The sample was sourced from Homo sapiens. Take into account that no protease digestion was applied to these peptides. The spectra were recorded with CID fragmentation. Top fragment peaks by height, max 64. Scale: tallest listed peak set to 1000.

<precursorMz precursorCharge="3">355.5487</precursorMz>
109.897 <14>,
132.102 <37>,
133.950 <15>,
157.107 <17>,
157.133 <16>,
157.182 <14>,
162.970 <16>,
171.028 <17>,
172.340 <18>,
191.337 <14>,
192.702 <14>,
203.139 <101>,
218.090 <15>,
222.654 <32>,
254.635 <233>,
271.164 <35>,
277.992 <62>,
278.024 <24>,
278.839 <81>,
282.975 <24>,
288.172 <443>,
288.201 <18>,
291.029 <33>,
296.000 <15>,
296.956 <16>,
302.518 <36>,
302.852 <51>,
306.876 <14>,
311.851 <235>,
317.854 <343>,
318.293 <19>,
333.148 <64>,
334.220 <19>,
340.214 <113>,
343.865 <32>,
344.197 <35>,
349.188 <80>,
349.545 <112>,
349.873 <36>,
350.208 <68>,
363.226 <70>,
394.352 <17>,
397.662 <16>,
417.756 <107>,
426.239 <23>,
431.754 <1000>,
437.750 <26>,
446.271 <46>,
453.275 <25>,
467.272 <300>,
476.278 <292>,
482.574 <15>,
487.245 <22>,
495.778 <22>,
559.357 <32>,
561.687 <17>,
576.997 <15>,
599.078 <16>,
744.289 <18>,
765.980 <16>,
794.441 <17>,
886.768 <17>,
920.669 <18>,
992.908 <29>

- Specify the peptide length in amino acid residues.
  9 residues long.

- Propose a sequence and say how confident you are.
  {"RRVEIAHAL": "99%"}

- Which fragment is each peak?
  132.102 is y1, 157.107 is b2++, 203.139 is y2, 271.164 is b4++, 349.545 is parent-H2O+++, 349.873 is parent-NH3+++, 363.226 is b6++, 431.754 is b7++, 467.272 is b8++

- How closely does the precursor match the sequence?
  The computed m/z is 355.5490; the error is therefore -0.7 ppm.

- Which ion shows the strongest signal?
  You are looking at b7++ at m/z 431.754, which corresponds to the first 7 residues (RRVEIAH), charge 2+.

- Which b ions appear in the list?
  b2, b4, b6, b7 and b8.

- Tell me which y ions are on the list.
  y1 and y2.